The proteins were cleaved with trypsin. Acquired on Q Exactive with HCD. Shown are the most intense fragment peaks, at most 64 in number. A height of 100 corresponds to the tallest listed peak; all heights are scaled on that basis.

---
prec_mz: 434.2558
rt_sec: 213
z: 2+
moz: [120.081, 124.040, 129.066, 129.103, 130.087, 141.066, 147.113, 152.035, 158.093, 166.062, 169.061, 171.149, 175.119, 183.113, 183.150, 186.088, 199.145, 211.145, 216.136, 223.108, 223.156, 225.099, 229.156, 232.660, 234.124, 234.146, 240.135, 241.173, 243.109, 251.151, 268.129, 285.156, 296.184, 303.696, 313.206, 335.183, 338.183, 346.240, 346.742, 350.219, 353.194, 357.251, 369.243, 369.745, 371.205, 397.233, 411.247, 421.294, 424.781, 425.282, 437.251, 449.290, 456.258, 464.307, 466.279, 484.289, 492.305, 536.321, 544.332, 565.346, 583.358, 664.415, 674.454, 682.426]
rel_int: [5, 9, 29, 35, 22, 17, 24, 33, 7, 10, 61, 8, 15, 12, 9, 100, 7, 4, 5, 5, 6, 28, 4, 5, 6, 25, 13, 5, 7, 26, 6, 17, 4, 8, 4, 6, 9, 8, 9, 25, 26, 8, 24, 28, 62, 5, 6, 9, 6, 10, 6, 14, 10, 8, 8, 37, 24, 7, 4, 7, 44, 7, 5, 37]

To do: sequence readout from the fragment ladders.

The neutral mass is 866.497 Da for the 2+ precursor at m/z 434.2558.

y ladder (C-terminus first), start = water + proton (19.018):
y1 147.113: +128.095 = K
y2 234.146: +87.033 = S
y3 371.205: +137.059 = H
y4 484.289: +113.084 = L/I
y5 583.358: +99.069 = V
y6 682.426: +99.068 = V
How far from the last y ion to MH+? 185.08 = a gap (could be A + N, or G + Q, in either order)

b series (read from the N-terminus; start 1.007, a proton):
b2 186.088: +185.081 = a gap (could be A + N, or G + Q, in either order)
b3 285.156: +99.068 = V

So far the sequence reads [185.081 Da]VVLHSK, with masses in place of the unread parts. Read L as L or I.

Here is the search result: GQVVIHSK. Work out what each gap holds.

185.081: GQ, 185.080 by calculation
Its calculated mass is 866.497 Da, and the precursor gives 866.497.

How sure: very strong
Fragment ions:
m/z 129.10: y(1)-H2O
m/z 130.09: y(1)-NH3
m/z 147.11: y(1)
m/z 158.09: a(2)
m/z 169.06: b(2)-NH3
m/z 171.15: int VV-CO
m/z 186.09: b(2)
m/z 199.15: int VV
m/z 216.14: y(2)-H2O
m/z 223.16: int IH-CO
m/z 225.10: int HS
m/z 234.15: y(2)
m/z 251.15: int IH
m/z 268.13: b(3)-NH3
m/z 285.16: b(3)
m/z 338.18: int IHS
m/z 350.22: int VIH
m/z 353.19: y(3)-H2O
m/z 371.21: y(3)
m/z 397.23: y(7)-NH3^2
m/z 437.25: int VIHS
m/z 449.29: int VVIH
m/z 466.28: y(4)-H2O
m/z 484.29: y(4)
m/z 565.35: y(5)-H2O
m/z 583.36: y(5)
m/z 664.42: y(6)-H2O
m/z 682.43: y(6)